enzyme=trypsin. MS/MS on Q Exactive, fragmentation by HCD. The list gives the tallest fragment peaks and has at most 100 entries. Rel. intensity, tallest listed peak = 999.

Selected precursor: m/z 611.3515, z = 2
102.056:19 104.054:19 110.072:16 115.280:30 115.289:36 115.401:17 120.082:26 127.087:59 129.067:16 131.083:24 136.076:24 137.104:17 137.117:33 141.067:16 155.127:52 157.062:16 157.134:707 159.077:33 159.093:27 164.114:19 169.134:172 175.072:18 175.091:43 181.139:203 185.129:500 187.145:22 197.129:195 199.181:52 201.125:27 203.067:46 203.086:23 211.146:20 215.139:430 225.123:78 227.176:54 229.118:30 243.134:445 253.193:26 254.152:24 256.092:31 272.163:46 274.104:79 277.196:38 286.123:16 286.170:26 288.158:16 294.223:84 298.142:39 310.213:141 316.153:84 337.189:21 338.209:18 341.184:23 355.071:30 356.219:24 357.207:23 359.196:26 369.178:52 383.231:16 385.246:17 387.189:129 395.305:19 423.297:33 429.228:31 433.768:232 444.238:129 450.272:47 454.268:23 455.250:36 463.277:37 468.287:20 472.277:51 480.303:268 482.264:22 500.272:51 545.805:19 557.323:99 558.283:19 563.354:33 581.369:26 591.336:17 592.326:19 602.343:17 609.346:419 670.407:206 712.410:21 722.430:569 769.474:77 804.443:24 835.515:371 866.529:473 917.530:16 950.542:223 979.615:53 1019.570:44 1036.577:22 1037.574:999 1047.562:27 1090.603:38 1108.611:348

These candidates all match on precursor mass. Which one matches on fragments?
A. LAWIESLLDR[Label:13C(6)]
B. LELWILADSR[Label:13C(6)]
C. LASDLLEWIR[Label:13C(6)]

Best fit: C
Matched b and y ions stand at 4 for A, 4 for B and 13 for C.

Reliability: 99%
Explained peaks: 181.139 (y(1) +R[Label:13C(6)]), 294.223 (y(2) +I), 480.303 (y(3) +W), 609.346 (y(4) +E), 722.430 (y(5) +L), 835.515 (y(6) +L), 950.542 (y(7) +D), 1037.574 (y(8) +S), 1108.611 (y(9) +A), 185.129 (b(2) +LA), 272.163 (b(3) +S), 387.189 (b(4) +D), 500.272 (b(5) +L), 164.114 (y(1)-NH3), 277.196 (y(2)-NH3), 463.277 (y(3)-NH3), 591.336 (y(4)-H2O), 1019.570 (y(8)-H2O), 1090.603 (y(9)-H2O), 545.805 (y(9)-H2O^2), 254.152 (b(3)-H2O), 369.178 (b(4)-H2O), 482.264 (b(5)-H2O), 157.134 (a(2)), 359.196 (a(4)), 472.277 (a(5)), 602.343 (p-H2O^2), 131.083 (internal AS-CO), 141.067 (internal AS-H2O), 159.077 (internal AS), 175.072 (internal SD-CO), 199.181 (internal LL-CO), 201.125 (internal DL-CO), 203.067 (internal SD), 215.139 (internal LE-CO), 225.123 (internal LE-H2O), 227.176 (internal LL), 229.118 (internal DL), 243.134 (internal LE), 256.092 (internal ASD-H2O), 274.104 (internal ASD), 298.142 (internal SDL-H2O), 316.153 (internal SDL), 338.209 (internal LLE-H2O), 356.219 (internal LLE), 102.056 (Imm-E), 159.093 (Imm-W)